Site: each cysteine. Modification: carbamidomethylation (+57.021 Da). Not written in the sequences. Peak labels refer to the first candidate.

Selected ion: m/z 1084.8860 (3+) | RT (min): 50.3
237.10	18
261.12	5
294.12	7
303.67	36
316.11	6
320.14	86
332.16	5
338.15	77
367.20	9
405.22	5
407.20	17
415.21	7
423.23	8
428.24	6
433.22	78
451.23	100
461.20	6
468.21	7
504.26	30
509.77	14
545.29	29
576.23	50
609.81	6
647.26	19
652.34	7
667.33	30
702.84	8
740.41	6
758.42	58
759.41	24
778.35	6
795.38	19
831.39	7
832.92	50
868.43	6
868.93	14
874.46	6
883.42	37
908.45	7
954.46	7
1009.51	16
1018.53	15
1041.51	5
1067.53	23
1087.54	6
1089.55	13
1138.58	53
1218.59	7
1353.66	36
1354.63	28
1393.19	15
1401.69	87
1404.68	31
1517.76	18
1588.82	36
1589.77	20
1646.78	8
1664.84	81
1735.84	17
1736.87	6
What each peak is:
y3 367.20
y4 504.26
y5 667.33
y6 795.38
y7 908.45
y8 1009.51
y11 1353.66
y14 1664.84
y14++ 832.92
y15 1735.84
y15++ 868.43
y25++ 1401.69
b2 237.10
b3 338.15
b4 451.23
b7 758.42
b8++ 428.24
b9 1018.53
b9++ 509.77
b10 1089.55
b10++ 545.29
b11 1218.59
b11++ 609.81
b13 1404.68
b13++ 702.84
b14 1517.76
b15 1588.82
y6-NH3 778.35
y25-NH3++ 1393.19
b3-H2O 320.14
b4-H2O 433.22
b7-H2O 740.41
a4 423.23
internal-PY 261.12
internal-AED 316.11
internal-PYA 332.16
internal-PYAE 461.20
internal-PYAED 576.23
internal-PYAEDA 647.26
Likeliest peptide: [+27.9949]-AHTLPPLPYAEDALAPTISQETIQYHYGK
Probability: 0.90
Also possible: nothing close
Modifications: formylation on the N-terminus | Precursor mass error: +6.8 ppm | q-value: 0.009 | Neutral mass: 3251.636 Da | Residues the ladder does not order: A1-H2, P5-L7, D12-A13, P16-I18, S19-E21, Y27-K29

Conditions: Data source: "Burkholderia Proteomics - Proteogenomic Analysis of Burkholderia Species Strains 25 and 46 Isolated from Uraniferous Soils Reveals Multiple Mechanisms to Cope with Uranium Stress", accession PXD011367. The specimen is from Burkholderia sp. H5.7(2011). Recorded for this sample: strain: SRS-46; genome: SAMN08567954; material: cells; treatment: uranyl nitrate; dose: 1000 µM uranium; time: 1 day; medium: 4 M medium with 0.04% yeast extract. Cleavage enzyme: trypsin. Spectra were acquired on Q Exactive.